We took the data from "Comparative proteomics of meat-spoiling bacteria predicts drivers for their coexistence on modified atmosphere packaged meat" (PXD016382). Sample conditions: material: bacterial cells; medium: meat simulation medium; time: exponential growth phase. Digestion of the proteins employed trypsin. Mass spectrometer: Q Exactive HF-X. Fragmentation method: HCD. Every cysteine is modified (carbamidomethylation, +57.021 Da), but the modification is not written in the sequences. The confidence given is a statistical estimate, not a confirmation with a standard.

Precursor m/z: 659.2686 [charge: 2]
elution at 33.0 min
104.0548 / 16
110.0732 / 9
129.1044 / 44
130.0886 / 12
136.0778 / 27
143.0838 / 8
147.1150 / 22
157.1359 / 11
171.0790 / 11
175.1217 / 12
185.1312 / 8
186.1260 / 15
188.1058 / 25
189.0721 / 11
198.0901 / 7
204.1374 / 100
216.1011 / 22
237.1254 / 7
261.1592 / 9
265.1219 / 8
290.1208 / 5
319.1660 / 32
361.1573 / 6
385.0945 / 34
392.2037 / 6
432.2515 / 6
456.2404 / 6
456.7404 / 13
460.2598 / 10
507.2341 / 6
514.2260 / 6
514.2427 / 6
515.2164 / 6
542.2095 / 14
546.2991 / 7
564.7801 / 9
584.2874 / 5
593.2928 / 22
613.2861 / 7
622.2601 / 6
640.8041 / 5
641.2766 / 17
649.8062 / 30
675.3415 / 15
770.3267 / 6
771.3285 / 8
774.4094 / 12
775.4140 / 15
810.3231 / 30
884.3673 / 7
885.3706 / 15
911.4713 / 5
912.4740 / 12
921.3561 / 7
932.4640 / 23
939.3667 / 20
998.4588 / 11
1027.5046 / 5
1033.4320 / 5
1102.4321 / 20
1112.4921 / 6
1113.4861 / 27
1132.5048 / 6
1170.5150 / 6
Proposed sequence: NTYEGMDDMNK, 0.99
Modified residues: none
Monoisotopic mass: 1316.5013 Da
Error: +16.2 ppm
Share of listed intensity explained: 31%
Bonds covered: 8 of 10
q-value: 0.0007
Neutral mass: 1316.523 Da
Residues the ladder does not order: N1-T2, G5-M6
Assignments:
ion	m/z
y1-H2O	129.1044
y7	810.3231
imm. Y	136.0778
a2	188.1058
b2	216.1011
y1	147.1150
y9	1102.4321
y8	939.3667
imm. M	104.0548
y1-NH3	130.0886
y2	261.1592
y8-H2O	921.3561
b2-H2O	198.0901
y3	392.2037
y4	507.2341
b3-H2O	361.1573
y5	622.2601